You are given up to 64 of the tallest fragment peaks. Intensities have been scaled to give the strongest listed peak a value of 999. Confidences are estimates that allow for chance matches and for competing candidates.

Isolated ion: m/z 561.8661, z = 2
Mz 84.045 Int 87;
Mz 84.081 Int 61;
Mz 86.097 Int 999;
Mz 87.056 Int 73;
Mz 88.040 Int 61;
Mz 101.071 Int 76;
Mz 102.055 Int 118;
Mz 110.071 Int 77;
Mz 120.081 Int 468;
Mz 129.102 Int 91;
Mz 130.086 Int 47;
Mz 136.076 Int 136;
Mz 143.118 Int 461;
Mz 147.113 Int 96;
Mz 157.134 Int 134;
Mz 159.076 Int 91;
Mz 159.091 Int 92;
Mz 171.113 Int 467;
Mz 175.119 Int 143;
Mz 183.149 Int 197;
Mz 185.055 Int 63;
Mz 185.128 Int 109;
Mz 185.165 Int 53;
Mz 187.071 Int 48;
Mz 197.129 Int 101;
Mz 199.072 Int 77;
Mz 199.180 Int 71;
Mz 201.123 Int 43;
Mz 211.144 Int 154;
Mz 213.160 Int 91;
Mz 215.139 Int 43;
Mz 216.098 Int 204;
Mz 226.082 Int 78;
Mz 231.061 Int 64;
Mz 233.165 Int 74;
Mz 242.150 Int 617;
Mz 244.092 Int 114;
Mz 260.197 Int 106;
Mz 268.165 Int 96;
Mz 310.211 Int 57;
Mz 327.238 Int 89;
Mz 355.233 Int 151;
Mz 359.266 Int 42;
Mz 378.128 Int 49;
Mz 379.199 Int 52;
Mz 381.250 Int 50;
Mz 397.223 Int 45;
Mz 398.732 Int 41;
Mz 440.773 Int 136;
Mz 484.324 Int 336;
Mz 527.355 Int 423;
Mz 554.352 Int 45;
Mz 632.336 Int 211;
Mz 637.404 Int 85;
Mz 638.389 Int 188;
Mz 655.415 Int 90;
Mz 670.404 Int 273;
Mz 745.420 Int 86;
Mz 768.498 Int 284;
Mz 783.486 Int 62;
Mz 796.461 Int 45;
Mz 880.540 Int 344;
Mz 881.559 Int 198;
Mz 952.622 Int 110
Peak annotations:
ion	m/z
y1	147.113
y2	260.197
y3	359.266
y5	527.355
y6	655.415
y7	768.498
y9	952.622
b2	171.113
b3	242.150
b4	355.233
y1-H2O	129.102
y1-NH3	130.086
y6-NH3	638.389
a2	143.118
a4	327.238
int LA-CO	157.134
int LA	185.128
int VL-CO	185.165
int VL	213.160
int PAV	268.165
int PAVL	381.250
immonium Q-NH3	84.045
immonium K-NH3	84.081
immonium L/I	86.097
immonium Q	101.071
Leading candidate: GLALLQPAVLK
ID confidence: 99%
Molecular formula: C53H95N13O13; Calculated mass: 1121.7172 Da; Intensity explained: 52%; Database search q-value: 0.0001; Precursor neutral mass: 1121.718 Da; Order not fixed by the main ion series: G1-L2, P7-A8
Probably mixed in: NEPLWPVIR [z=2] - y1 175.119, b2 244.092, y4 484.324, y5 670.404, y6 783.486, y7 880.540

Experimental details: Organism of origin: Giardia lamblia ATCC 50803. The sample: material: trophozoite cells; medium: TYI-S-33; strain: WB-C6; genotype: parental, metronidazole sensitive. Cleaved with trypsin. Which instrument and fragmentation? Q Exactive Plus and HCD.